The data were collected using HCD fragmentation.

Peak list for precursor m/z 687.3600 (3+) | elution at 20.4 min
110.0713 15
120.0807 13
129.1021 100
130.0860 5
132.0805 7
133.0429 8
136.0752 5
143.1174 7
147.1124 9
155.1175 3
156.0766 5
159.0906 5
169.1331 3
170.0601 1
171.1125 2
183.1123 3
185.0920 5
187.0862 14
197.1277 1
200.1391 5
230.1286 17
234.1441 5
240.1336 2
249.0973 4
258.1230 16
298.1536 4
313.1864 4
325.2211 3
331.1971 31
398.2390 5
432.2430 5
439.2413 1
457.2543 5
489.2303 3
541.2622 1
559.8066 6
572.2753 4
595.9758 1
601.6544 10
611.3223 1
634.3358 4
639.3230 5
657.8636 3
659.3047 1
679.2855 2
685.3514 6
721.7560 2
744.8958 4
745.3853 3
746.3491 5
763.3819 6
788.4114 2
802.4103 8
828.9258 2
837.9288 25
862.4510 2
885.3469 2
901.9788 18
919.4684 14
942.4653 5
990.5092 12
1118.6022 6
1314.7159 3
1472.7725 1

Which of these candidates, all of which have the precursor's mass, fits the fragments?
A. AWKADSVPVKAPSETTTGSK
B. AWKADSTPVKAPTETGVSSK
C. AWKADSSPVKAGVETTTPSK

C

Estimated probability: 99%
Ion assignments:
ion	m/z
y1-H2O	129.1021
y3	331.1971
y17²⁺	837.9288
y18²⁺	901.9788
a2	230.1286
b2	258.1230
y9	919.4684
y10	990.5092
y18³⁺	601.6544
y1	147.1124
y16²⁺	802.4103
y7	763.3819
y11²⁺	559.8066
y11	1118.6022
b9	942.4653
Imm-W	159.0906
y4	432.2430
b7	746.3491
b4	457.2543
y2	234.1441
SP internal	185.0920
y1-NH3	130.0860
KA internal	200.1391
y6	634.3358
y15²⁺	744.8958
y3-H2O	313.1864
b5	572.2753
y13²⁺	657.8636
PV-CO internal	169.1331
y13	1314.7159
PVK internal	325.2211
y8	862.4510
y17-H2O²⁺	828.9258
b4-H2O	439.2413
PV internal	197.1277
b6	659.3047